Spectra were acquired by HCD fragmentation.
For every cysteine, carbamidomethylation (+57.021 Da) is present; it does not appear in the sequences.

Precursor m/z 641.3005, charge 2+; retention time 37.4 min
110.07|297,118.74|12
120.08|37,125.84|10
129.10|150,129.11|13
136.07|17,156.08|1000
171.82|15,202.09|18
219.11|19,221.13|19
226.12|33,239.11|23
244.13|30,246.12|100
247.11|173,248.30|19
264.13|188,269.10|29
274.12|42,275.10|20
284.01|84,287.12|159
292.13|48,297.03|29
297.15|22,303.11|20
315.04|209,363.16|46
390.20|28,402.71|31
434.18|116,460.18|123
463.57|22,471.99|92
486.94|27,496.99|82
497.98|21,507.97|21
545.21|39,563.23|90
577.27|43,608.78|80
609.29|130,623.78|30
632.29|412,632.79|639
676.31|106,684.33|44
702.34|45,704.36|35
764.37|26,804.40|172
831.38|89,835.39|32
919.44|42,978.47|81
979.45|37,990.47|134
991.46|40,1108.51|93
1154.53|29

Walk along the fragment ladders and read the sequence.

The neutral mass is 1280.586 Da for the 2+ precursor at m/z 641.3005.

y ladder as read from the C-terminus, with water plus a proton (19.018) as the base:
y1 156.08: +137.06 = H
y2 287.12: +131.04 = M
y3 434.18: +147.06 = F
y4 563.23: +129.05 = E
y5 676.31: +113.08 = L/I
y6 804.40: +128.09 = K
y7 919.44: +115.04 = D
y8 990.47: +71.03 = A
Interval from the last y ion to the full peptide (MH+): 291.12 = perhaps Q + Y (order unknown)

For the b series, read from the N-terminus and start from a proton (1.007):
b2 292.13: +291.12 = perhaps Q + Y (order unknown)
b3 363.16: +71.03 = A

Putting the steps together: {291.12}ADKLEFMH. This is not a full sequence. I and L are not distinguished.

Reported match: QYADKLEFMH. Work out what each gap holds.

291.12 Da is QY, whose residues add up to 291.122.
Whole peptide: calculated 1280.586 Da, measured 1280.586.

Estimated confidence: confident
Assigned peaks: 110.07 = immonium H, 120.08 = immonium F, 136.07 = immonium Y, 156.08 = y1, 244.13 = int DK, 264.13 = a2, 269.10 = y2-H2O, 274.12 = b2-H2O, 275.10 = b2-NH3, 287.12 = y2, 292.13 = b2, 363.16 = b3, 390.20 = int LEF, 402.71 = y6++, 434.18 = y3, 460.18 = b4-H2O, 545.21 = y4-H2O, 563.23 = y4, 577.27 = y9++, 632.29 = p-H2O++, 632.79 = p-NH3++, 676.31 = y5, 702.34 = b6-NH3, 804.40 = y6, 831.38 = b7-NH3, 919.44 = y7, 990.47 = y8, 1108.51 = b9-H2O